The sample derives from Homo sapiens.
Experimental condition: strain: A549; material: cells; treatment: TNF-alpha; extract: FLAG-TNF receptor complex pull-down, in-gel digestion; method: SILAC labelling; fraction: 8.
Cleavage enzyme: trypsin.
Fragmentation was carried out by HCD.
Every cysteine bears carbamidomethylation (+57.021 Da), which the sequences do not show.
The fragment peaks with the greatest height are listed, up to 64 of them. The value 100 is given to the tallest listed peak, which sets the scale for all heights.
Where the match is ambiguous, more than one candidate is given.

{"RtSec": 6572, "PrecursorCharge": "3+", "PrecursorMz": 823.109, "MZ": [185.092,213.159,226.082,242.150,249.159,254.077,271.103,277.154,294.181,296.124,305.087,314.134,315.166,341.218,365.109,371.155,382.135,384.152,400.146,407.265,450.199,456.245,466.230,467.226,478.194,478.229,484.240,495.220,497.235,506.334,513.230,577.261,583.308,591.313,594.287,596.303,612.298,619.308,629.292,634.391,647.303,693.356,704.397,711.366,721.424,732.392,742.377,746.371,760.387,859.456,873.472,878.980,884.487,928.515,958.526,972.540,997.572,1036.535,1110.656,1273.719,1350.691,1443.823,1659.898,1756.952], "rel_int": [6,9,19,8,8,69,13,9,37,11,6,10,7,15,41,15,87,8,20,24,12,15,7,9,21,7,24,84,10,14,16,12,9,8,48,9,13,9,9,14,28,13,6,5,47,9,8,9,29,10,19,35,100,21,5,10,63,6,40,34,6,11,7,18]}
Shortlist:
#1 (ac)-DNQLVVPSEGLYLIYSQVLFK: 99%
PTMs: acetylation on the N-terminus; Elemental formula: C116H179N25O34; Calculated monoisotopic mass: 2466.3046 Da; From protein: Tumor necrosis factor (TNF, P01375); Protein positions: 121-141; Organism: Homo sapiens; Precursor neutral mass: 2466.305 Da; Order not fixed by the main ion series: D1-Q3, S8-E9, G10-L11, F20-K21
Annotation:
185.092	internal PS
213.159	internal LV
242.150	internal QL
254.077	b2-H2O
277.154	y2-NH3
294.181	y2
296.124	internal PSE-H2O
314.134	internal PSE
315.166	internal SQV
341.218	internal QLV
371.155	internal PSEG
382.135	b3-H2O
400.146	b3
407.265	y3
478.229	internal YSQV
484.240	internal PSEGL
495.220	b4-H2O
506.334	y4
513.230	b4
594.287	b5-H2O
612.298	b5
634.391	y5
647.303	internal PSEGLY
693.356	b6-H2O
704.397	y6-NH3
711.366	b6
721.424	y6
878.980	y15++
884.487	y7
928.515	y16++
997.572	y8
1110.656	y9
1273.719	y10
1443.823	y12
1659.898	y14
1756.952	y15